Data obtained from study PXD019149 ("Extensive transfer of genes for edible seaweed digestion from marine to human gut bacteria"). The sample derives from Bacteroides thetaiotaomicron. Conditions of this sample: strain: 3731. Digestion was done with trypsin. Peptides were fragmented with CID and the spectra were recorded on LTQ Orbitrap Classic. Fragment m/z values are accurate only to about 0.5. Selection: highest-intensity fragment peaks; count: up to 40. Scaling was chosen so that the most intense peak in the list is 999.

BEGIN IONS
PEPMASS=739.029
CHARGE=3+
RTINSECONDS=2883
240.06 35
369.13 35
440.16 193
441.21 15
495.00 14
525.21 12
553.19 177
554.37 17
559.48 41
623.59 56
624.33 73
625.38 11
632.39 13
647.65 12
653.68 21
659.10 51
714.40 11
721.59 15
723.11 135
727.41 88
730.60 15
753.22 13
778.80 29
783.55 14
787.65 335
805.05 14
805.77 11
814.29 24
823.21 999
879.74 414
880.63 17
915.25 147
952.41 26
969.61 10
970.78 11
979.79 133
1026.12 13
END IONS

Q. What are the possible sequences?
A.
- EQEALAEQAQEDKLENEIK (99%)

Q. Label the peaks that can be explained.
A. 823.21 y14++, 879.74 y15++, 787.65 y13++, 440.16 b4-H2O, 553.19 b5-H2O, 915.25 y16++, 723.11 y12++, 979.79 y17++, 727.41 y6-H2O or b13-NH3++, 624.33 b6-H2O, 623.59 y10++, 659.10 y11++, 559.48 y9++, 240.06 b2-H2O, 369.13 b3-H2O, 952.41 b9-H2O, 653.68 y17+++, 554.37 b5-H2O isotope, 441.21 b4-H2O isotope, 625.38 b6-H2O isotope

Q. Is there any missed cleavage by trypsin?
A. The chain stayed uncut after K13, which makes 1.

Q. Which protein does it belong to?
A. PUR family DNA/RNA-binding protein (KQP74_12720, A0AB38U7G6), residues 111 to 129 (other genes whose proteins hold it: 1).

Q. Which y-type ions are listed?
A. y9, y10, y11, y12, y13, y14, y15, y16 and y17.

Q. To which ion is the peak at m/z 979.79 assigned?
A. m/z 979.79 is assigned as y17++, that is, the last 17 residues (EALAEQAQEDKLENEIK), charge 2+.